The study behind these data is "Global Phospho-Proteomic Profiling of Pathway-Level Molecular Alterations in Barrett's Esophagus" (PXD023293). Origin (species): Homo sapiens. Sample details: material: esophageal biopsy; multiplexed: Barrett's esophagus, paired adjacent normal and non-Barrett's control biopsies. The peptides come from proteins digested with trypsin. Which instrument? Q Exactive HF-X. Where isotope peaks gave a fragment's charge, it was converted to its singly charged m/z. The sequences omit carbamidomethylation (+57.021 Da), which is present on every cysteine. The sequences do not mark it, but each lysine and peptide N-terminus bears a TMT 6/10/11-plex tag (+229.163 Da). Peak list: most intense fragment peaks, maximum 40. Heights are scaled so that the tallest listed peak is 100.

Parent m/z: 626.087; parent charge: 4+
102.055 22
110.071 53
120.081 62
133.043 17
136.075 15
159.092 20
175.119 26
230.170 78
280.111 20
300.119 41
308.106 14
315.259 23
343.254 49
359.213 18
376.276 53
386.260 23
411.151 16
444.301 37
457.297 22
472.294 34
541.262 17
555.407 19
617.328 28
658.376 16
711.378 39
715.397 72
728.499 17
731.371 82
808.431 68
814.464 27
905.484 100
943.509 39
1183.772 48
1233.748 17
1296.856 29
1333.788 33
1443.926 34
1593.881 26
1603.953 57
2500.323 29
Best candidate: EIWGVEPSDLQIPPPNIPRD, probability 90%
Mods: only the fixed ones | Calculated monoisotopic mass: 2500.3165 Da | Share of listed intensity explained: 44% | Protein: Glycogen phosphorylase, brain form (PYGB, P11216) | Residues: 824-843 | Protein's organism: Homo sapiens | Order taken from the database: P7-I12, P15-D20
Identified fragments:
m/z 102.055: E immonium
m/z 159.092: W immonium
m/z 230.170: cleaved tag
m/z 300.119: int PSD
m/z 359.213: b1
m/z 444.301: a2
m/z 472.294: b2
m/z 541.262: int PSDLQ
m/z 658.376: b3
m/z 711.378: y6
m/z 715.397: b4
m/z 808.431: y7
m/z 814.464: b5
m/z 905.484: y8
m/z 943.509: b6